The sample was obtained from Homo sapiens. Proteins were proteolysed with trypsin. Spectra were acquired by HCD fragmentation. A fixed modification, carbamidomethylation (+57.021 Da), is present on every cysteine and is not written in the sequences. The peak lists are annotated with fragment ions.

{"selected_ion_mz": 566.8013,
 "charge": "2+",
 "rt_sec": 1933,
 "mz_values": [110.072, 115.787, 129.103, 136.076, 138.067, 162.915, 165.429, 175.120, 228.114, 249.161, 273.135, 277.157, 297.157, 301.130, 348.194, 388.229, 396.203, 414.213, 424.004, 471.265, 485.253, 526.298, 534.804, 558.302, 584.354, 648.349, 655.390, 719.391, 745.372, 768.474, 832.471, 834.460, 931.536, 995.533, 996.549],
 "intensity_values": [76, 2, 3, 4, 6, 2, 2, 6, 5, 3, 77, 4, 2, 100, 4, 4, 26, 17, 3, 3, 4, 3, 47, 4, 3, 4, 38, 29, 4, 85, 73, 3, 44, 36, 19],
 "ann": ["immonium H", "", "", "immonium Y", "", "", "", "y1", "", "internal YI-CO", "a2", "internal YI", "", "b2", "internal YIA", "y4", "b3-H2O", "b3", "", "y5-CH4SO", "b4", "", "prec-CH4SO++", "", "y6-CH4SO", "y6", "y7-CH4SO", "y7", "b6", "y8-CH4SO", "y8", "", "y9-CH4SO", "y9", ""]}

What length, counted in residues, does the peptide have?
Residues: 10.

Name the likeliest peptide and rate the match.
- HYIAIM[Oxidation]AAAR | 0.99